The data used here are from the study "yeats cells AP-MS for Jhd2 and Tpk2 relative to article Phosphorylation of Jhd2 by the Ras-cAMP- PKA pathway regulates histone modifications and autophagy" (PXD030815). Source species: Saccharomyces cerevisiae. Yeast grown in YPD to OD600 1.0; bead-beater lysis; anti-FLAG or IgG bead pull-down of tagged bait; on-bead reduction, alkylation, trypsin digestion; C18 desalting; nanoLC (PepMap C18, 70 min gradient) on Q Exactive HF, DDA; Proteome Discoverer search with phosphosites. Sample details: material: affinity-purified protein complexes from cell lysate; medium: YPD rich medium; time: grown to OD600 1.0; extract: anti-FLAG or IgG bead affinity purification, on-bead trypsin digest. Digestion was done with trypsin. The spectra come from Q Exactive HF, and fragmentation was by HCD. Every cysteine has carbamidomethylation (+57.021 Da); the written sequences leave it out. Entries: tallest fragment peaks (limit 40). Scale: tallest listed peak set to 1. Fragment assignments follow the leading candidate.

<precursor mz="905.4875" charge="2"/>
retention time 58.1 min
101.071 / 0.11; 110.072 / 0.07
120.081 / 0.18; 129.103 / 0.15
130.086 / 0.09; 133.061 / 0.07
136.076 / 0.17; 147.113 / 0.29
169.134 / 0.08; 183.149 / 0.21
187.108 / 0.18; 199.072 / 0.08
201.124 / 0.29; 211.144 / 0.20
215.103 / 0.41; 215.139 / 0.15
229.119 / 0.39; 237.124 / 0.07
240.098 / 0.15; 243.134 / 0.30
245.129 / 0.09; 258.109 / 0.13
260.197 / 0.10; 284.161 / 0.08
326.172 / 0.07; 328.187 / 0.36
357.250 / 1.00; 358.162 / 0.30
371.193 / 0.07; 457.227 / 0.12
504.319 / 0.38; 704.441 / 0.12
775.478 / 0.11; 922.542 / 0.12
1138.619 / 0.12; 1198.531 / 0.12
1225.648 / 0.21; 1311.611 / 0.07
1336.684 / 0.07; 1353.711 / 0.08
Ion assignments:
| m/z | ion |
|---|---|
| 147.113 | y1 |
| 229.119 | b2 |
| 358.162 | b3 |
| 129.103 | y1-H2O |
| 130.086 | y1-NH3 |
| 504.319 | y4-H2O |
| 201.124 | a2 |
| 101.071 | imm. Q |
| 136.076 | imm. Y |
Match: VEELLAYVEQNYLVK
Assignment confidence: 60%